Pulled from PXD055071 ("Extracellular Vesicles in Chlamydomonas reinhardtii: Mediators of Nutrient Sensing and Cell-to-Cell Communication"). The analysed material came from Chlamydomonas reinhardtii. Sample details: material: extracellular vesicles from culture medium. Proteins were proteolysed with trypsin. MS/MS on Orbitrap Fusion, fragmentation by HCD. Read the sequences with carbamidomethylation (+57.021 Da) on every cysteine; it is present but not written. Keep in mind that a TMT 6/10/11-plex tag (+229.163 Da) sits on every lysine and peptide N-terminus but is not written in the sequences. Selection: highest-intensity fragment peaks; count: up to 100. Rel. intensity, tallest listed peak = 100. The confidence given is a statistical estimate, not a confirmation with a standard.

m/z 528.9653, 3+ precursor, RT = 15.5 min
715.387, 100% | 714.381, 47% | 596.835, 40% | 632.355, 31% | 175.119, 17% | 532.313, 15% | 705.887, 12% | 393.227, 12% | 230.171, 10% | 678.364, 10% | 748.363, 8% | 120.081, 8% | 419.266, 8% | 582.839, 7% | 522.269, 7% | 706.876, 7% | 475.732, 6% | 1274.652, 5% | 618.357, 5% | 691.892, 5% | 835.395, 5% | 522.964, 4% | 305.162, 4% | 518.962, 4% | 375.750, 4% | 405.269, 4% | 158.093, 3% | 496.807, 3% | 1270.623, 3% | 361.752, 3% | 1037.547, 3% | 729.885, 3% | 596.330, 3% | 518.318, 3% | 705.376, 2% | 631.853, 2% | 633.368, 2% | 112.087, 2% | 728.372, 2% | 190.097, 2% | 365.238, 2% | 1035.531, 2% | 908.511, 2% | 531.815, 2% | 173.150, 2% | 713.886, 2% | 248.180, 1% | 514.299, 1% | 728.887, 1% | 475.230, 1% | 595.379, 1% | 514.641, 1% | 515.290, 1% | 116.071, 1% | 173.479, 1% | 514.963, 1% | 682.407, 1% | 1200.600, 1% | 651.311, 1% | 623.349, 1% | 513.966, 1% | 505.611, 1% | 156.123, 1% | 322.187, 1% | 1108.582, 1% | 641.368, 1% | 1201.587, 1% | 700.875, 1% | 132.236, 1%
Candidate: YKSPEEAFR
ID confidence: 0.99
PTMs: only the fixed ones | Calculated mass: 1583.8713 Da | Bond coverage: 7 of 8 | Protein: Uncharacterized protein (CHLRE_07g342200v5, A8ITN7) | Residues the ladder does not order: Y1-K2
Assigned peaks: immonium R-NH3 = 112.087; immonium F = 120.081; y1-NH3+ = 158.093; y1+ = 175.119; cleaved tag = 230.171; y2-NH3+ = 305.162; y2+ = 322.187; a1+ = 365.238; b2++ = 375.750; b3++ = 419.266; y4+ = 522.269; prec-H2O+++ = 522.964; b5++ = 532.313; b6++ = 596.835; b7-H2O++ = 623.349; b7++ = 632.355; y5+ = 651.311; b8++ = 705.887; y6+ = 748.363; y7+ = 835.395